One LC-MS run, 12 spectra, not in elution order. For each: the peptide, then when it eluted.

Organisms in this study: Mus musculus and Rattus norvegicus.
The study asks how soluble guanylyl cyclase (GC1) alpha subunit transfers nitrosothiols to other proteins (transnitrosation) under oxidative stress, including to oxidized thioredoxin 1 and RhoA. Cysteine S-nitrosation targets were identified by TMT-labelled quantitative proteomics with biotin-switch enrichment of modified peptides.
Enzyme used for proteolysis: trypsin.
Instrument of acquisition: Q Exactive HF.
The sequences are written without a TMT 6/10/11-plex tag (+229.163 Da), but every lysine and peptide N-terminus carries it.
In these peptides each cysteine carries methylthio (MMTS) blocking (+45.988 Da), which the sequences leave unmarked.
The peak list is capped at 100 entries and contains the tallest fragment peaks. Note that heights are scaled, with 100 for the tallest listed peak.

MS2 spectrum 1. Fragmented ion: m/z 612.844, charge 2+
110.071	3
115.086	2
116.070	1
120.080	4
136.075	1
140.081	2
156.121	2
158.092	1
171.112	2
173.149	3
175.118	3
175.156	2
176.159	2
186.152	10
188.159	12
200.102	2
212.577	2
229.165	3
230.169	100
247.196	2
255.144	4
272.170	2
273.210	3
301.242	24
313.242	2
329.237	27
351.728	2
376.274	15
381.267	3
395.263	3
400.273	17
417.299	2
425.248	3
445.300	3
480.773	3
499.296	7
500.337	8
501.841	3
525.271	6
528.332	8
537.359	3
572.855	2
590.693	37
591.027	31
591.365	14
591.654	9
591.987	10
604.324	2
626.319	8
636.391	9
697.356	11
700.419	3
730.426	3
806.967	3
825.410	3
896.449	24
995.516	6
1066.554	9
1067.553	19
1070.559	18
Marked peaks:
376.274	y1
525.271	y2
626.319	y3
697.356	y4
825.410	y5
896.449	y6
329.237	b1
400.273	b2
528.332	b3
700.419	b5
301.242	a1
500.337	a3
604.324	precursor-NH3 2+
230.169	tag ion
Likeliest peptide: VAQATCK, probability 0.99
RT (min): 94.7

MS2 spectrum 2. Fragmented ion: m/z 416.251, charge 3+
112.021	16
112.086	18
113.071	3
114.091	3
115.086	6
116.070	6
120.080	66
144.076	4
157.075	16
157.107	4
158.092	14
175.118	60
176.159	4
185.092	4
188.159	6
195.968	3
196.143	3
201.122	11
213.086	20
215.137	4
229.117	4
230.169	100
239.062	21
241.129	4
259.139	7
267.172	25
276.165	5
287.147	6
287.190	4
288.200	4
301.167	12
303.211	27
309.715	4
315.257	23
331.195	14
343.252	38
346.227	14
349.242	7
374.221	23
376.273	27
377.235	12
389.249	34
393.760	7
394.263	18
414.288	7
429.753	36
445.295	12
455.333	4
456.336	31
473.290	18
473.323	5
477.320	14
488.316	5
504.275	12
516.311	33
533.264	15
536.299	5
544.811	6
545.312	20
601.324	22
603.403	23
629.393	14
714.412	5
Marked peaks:
175.118	y1
276.165	y2
389.249	y3
504.275	y4
601.324	y5
301.167	y5 2+
714.412	y6
377.235	b1
267.172	b2 2+
429.753	b5 2+
157.107	y1-H2O
158.092	y1-NH3
259.139	y2-NH3
516.311	b2-NH3
629.393	b3-NH3
349.242	a1
112.086	immonium R-NH3
120.080	immonium F
230.169	tag ion
Likeliest peptide: FRLPDITR, probability 0.99
RT (min): 133.1

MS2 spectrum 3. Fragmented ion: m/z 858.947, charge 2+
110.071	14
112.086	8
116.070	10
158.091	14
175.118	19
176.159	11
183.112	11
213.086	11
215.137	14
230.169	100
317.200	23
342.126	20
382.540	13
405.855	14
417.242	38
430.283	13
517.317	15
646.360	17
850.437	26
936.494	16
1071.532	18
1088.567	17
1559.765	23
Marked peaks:
175.118	y1
417.242	y3
1071.532	y9
317.200	b1
430.283	b2
517.317	b3
646.360	b4
1088.567	b8
158.091	y1-NH3
850.437	precursor-NH3 2+
213.086	PD internal
342.126	PDE internal
112.086	immonium R-NH3
230.169	tag ion
Likeliest peptide: SLSESQLNPDELR, probability 0.99
RT (min): 131.0

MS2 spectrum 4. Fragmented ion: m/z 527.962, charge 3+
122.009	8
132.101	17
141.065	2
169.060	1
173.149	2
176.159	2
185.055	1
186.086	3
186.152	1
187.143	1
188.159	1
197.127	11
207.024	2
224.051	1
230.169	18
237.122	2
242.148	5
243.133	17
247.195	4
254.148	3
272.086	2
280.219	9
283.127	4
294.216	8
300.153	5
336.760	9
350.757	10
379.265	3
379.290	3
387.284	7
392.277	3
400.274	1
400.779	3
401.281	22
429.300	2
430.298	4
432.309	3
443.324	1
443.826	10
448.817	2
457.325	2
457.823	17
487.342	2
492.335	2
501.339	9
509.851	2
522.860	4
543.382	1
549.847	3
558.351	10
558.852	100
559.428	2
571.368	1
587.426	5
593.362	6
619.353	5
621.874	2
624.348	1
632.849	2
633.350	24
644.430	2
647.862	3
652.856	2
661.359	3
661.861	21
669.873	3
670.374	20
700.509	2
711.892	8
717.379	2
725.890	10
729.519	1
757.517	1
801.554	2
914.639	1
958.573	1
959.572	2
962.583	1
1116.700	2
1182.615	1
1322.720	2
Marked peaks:
132.101	y1
587.426	b1
294.216	b1 2+
700.509	b2
350.757	b2 2+
801.554	b3
401.281	b3 2+
914.639	b4
457.823	b4 2+
501.339	b5 2+
1116.700	b6
558.852	b6 2+
633.350	b7 2+
1322.720	b8
661.861	b8 2+
725.890	b9 2+
242.148	y2-H2O
243.133	y2-NH3
300.153	y3-NH3
392.277	b3-H2O 2+
448.817	b4-H2O 2+
492.335	b5-H2O 2+
549.847	b6-H2O 2+
624.348	b7-H2O 2+
652.856	b8-H2O 2+
717.379	b9-NH3 2+
559.428	a1
186.086	GQ internal
207.024	CG internal
230.169	tag ion
Likeliest peptide: KITISDCGQL, probability 0.99
RT (min): 165.5

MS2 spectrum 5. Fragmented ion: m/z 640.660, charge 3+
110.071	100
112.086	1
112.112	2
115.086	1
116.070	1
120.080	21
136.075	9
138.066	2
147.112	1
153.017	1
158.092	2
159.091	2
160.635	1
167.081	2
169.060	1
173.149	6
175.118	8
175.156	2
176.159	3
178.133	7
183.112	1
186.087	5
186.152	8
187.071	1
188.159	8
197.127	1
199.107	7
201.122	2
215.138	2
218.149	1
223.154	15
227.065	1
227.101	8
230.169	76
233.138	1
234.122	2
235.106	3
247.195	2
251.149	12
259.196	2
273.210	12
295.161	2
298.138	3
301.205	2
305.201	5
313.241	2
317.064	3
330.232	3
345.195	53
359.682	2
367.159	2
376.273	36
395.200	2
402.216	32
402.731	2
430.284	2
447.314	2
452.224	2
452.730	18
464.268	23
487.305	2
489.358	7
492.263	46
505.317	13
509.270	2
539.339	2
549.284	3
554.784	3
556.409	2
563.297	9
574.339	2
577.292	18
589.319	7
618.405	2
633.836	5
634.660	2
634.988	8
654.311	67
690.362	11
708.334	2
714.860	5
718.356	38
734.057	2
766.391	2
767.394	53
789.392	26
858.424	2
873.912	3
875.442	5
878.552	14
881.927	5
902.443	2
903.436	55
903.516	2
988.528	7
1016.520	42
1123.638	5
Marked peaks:
376.273	y1
505.317	y2
654.311	y3
767.394	y4
452.730	y5 2+
509.270	y6 2+
714.860	y10 2+
345.195	b1
492.263	b2
589.319	b3
718.356	b4
789.392	b5
903.436	b6
1016.520	b7
577.292	b8 2+
633.836	b9 2+
708.334	b10 2+
487.305	y2-H2O
464.268	a2
690.362	a4
875.442	a6
988.528	a7
634.660	precursor-H2O 3+
634.988	precursor-NH3 3+
158.092	AN-CO internal
186.087	AN internal
199.107	PE-CO internal
223.154	LH-CO internal
227.101	PE internal
251.149	LH internal
298.138	PEA internal
110.071	immonium H
120.080	immonium F
230.169	tag ion
Likeliest peptide: DFPEANLHLCEK, probability 0.99
RT (min): 163.7

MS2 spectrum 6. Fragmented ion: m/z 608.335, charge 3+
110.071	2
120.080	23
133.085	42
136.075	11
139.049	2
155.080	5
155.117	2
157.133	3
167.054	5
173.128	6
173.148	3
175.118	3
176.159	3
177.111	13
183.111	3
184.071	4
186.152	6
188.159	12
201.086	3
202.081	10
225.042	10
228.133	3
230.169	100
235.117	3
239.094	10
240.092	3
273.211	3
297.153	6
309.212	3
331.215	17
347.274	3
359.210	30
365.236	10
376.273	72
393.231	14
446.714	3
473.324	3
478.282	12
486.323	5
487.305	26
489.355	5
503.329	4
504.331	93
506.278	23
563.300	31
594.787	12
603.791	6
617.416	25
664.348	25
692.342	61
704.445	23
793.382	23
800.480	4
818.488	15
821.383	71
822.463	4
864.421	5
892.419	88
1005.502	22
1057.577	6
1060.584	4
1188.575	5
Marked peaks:
376.273	y1
504.331	y2
617.416	y3
309.212	y3 2+
704.445	y4
818.488	y5
359.210	b1
506.278	b2
563.300	b3
692.342	b4
821.383	b5
892.419	b6
1005.502	b7
486.323	y2-H2O
487.305	y2-NH3
800.480	y5-H2O
1188.575	b9-H2O
331.215	a1
478.282	a2
664.348	a4
864.421	a6
184.071	NS-H2O internal
201.086	EA internal
202.081	NS internal
228.133	LN internal
120.080	immonium F
230.169	tag ion
Likeliest peptide: EFGEEALNSLQK, probability 0.99
RT (min): 161.6

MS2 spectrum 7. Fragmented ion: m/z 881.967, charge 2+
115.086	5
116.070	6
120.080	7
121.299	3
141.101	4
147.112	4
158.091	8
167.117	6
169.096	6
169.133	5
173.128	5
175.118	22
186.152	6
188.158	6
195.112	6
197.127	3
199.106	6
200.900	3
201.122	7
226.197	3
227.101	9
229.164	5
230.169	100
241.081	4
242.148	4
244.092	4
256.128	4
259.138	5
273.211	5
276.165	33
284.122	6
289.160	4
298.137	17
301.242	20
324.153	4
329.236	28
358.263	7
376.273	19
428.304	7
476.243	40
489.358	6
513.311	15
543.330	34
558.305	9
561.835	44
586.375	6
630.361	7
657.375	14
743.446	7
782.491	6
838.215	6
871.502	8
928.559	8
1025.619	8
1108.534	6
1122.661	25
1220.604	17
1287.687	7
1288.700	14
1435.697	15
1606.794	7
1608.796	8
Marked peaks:
175.118	y1
276.165	y2
476.243	y4
1220.604	y11
329.236	b1
428.304	b2
543.330	b3
630.361	b4
743.446	b5
871.502	b6
1287.687	b10
158.091	y1-NH3
259.138	y2-NH3
301.242	a1
230.169	tag ion
Likeliest peptide: VVDSLQTSLDAETR, probability 0.99
RT (min): 151.8

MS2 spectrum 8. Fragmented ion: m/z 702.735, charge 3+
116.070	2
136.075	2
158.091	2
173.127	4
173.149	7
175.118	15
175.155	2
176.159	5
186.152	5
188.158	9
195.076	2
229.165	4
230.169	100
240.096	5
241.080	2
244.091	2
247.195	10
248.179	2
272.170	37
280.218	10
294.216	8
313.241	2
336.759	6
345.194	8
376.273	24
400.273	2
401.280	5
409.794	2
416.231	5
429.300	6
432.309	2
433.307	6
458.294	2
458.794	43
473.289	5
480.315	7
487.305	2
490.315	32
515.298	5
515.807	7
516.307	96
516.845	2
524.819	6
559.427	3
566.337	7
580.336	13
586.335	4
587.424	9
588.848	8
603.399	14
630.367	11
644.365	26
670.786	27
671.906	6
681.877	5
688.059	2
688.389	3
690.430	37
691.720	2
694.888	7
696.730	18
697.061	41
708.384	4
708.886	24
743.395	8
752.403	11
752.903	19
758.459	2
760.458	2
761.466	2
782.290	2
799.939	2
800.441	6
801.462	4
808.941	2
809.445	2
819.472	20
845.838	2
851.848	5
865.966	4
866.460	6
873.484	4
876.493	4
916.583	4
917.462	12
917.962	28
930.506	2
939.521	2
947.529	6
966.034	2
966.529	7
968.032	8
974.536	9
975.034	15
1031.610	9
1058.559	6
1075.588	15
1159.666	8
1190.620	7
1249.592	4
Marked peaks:
376.273	y1
490.315	y2
603.399	y3
690.430	y4
819.472	y5
947.529	y6
1075.588	y7
1190.620	y8
587.424	b1
294.216	b1 2+
401.280	b3 2+
916.583	b4
458.794	b4 2+
1031.610	b5
516.307	b5 2+
1159.666	b6
580.336	b6 2+
644.365	b7 2+
708.886	b8 2+
752.403	b9 2+
808.941	b10 2+
865.966	b11 2+
473.289	y2-NH3
801.462	y5-H2O
930.506	y6-NH3
1058.559	y7-NH3
743.395	b9-H2O 2+
799.939	b10-H2O 2+
559.427	a1
696.730	precursor-H2O 3+
697.061	precursor-NH3 3+
244.091	DQ internal
230.169	tag ion
809.445	b10 2+ isotope
866.460	b11 2+ isotope
Likeliest peptide: KITDDQQESLNK, probability 0.99
RT (min): 95.8

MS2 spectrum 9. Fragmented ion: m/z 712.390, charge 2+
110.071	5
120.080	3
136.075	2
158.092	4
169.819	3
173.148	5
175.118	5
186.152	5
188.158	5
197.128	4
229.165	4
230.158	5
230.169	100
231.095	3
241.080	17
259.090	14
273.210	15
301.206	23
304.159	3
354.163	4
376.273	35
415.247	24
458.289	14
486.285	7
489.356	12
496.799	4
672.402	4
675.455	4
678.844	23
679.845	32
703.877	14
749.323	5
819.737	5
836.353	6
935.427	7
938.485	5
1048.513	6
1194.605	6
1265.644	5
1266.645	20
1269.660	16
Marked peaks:
376.273	y1
489.356	y2
675.455	y4
938.485	y6
301.206	b1
415.247	b2
486.285	b3
749.323	b5
836.353	b6
935.427	b7
1048.513	b8
273.210	a1
458.289	a3
703.877	precursor-NH3 2+
230.169	tag ion
Likeliest peptide: ANACNSVIK, probability 0.99
RT (min): 123.3

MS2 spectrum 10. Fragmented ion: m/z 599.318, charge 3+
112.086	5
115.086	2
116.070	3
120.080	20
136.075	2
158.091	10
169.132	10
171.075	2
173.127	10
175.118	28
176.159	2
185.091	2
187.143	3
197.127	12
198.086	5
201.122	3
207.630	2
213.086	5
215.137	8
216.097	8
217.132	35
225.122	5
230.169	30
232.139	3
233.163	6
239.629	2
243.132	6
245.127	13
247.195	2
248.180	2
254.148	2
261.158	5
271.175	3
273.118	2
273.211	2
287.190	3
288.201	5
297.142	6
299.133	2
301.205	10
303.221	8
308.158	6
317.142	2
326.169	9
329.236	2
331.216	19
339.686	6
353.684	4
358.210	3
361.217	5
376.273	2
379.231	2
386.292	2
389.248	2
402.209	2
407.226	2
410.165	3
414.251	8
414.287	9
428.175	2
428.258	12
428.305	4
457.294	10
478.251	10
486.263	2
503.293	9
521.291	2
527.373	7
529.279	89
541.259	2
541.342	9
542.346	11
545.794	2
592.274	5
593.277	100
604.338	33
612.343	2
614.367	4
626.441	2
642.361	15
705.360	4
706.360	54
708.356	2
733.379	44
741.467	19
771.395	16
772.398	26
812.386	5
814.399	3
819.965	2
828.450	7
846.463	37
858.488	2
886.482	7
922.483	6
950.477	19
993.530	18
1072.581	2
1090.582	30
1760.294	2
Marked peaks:
175.118	y1
288.201	y2
389.248	y3
503.293	y4
604.338	y5
733.379	y6
846.463	y7
993.530	y8
1090.582	y9
545.794	y9 2+
331.216	b1
478.251	b2
593.277	b3
706.360	b4
950.477	b6
158.091	y1-NH3
271.175	y2-NH3
486.263	y4-NH3
828.450	y7-H2O
1072.581	y9-H2O
414.251	b2-CH4SO
529.279	b3-CH4SO
642.361	b4-CH4SO
886.482	b6-CH4SO
303.221	a1
922.483	a6
187.143	TL-CO internal
197.127	TL-H2O internal
198.086	TN-H2O internal
215.137	TL internal
216.097	TN internal
217.132	PF-CO internal
225.122	LE-H2O internal
233.163	FL-CO internal
243.132	LE internal
245.127	PF internal
261.158	FL internal
299.133	TNT-H2O internal
317.142	TNT internal
326.169	DLP internal
358.210	LPF internal
112.086	immonium R-NH3
120.080	immonium F
230.169	tag ion
Likeliest peptide: TM(+15.99)DLPFLETNTLR, probability 0.99
RT (min): 166.3

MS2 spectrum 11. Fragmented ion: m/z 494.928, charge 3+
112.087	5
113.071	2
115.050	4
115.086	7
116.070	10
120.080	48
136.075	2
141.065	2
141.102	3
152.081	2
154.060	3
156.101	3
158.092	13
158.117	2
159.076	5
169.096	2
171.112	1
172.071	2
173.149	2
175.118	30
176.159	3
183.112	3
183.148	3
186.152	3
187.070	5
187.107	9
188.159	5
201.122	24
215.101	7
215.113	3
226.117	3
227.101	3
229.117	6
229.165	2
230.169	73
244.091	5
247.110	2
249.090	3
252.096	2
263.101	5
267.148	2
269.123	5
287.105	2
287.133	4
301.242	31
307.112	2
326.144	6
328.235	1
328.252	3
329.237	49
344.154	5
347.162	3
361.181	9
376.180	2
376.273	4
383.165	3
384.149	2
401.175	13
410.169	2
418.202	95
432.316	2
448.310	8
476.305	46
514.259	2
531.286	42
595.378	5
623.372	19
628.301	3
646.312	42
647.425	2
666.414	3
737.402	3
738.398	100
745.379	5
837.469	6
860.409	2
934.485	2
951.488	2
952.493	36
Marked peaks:
175.118	y1
361.181	y3
418.202	y4
531.286	y5
646.312	y6
745.379	y7
860.409	y8
329.237	b1
476.305	b2
623.372	b3
738.398	b4
837.469	b5
952.493	b6
158.092	y1-NH3
287.133	y2-NH3
344.154	y3-NH3
401.175	y4-NH3
514.259	y5-NH3
628.301	y6-H2O
934.485	b6-H2O
301.242	a1
448.310	a2
595.378	a3
115.050	GG internal
159.076	GE-CO internal
171.112	IG internal
187.070	GE internal
187.107	DV-CO internal
201.122	DI-CO internal
215.101	DV internal
229.117	DI internal
244.091	GGE internal
263.101	FD internal
410.169	FFD internal
112.087	immonium R-NH3
120.080	immonium F
230.169	tag ion
Likeliest peptide: VFFDVDIGGER, probability 0.99
RT (min): 168.4

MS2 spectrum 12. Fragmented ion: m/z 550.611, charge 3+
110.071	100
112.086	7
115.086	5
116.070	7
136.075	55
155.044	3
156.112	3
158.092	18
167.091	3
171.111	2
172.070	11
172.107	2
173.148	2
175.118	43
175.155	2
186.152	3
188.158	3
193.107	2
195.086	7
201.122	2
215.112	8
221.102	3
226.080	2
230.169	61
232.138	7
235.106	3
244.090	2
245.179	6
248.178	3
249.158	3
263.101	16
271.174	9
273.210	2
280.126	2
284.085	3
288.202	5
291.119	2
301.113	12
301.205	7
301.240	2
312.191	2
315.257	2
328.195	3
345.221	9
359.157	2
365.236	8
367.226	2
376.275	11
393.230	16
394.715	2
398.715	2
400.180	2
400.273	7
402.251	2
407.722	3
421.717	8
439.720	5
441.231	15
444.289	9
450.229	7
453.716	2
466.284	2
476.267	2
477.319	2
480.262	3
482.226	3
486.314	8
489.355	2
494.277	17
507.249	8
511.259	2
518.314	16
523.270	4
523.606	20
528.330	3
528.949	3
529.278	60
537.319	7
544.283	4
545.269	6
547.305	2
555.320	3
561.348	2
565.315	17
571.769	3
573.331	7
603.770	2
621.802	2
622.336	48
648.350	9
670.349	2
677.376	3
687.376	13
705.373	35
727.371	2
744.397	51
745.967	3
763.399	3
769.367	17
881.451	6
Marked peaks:
175.118	y1
232.138	y2
345.221	y3
444.289	y4
573.331	y5
687.376	y6
744.397	y7
881.451	y8
441.231	y8 2+
393.230	b1
494.277	b2
565.315	b3
622.336	b4
769.367	b5
453.716	b6 2+
482.226	b7 2+
603.770	b9 2+
158.092	y1-NH3
215.112	y2-NH3
328.195	y3-NH3
555.320	y5-H2O
670.349	y6-NH3
727.371	y7-NH3
476.267	b2-H2O
547.305	b3-H2O
705.373	b5-CH4SO
365.236	a1
466.284	a2
537.319	a3
529.278	precursor-CH4SO 3+
167.091	HG-CO internal
171.111	LG internal
172.070	GN internal
195.086	HG internal
226.080	NE-H2O internal
244.090	NE internal
301.113	GNE internal
400.180	GNEV internal
110.071	immonium H
112.086	immonium R-NH3
136.075	immonium Y
230.169	tag ion
Likeliest peptide: YTAGM(+15.99)HGNEVLGR, probability 0.99
RT (min): 70.2